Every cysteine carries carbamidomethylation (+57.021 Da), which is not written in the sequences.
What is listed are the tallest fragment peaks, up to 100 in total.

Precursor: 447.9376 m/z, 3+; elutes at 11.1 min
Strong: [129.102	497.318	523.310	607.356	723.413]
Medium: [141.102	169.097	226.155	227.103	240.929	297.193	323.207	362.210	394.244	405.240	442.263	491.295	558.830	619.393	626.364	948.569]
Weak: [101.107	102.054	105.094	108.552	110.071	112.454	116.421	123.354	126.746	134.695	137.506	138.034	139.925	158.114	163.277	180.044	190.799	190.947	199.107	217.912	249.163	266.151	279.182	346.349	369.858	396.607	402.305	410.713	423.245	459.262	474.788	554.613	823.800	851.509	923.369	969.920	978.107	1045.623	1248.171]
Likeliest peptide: KPAPPKPEPRPK
Match confidence: very strong
Species: Homo sapiens
Residues the ladder does not order: P9-K12
Matched peaks:
y4	497.32
y4^2+	249.16
y5	626.36
y6	723.41
y6^2+	362.21
y7	851.51
y8	948.57
y8^2+	474.79
y9	1045.62
y9^2+	523.31
y10^2+	558.83
y11^2+	607.36
y11^3+	405.24
b2	226.16
b3	297.19
b4	394.24
b5	491.30
b6	619.39
b8^2+	423.25
y1-H2O	129.10
b3-H2O	279.18
a1	101.11
parent-NH3^3+	442.26
internal PA-CO	141.10
internal PA	169.10
internal PE-CO	199.11
internal PE	227.10
internal PAP	266.15
internal PPK	323.21
Imm-E	102.05

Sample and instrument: Organism: Homo sapiens. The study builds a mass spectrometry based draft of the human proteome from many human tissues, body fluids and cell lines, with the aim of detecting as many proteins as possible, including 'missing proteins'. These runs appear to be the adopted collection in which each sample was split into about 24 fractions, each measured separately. Precursor fragmentation: HCD.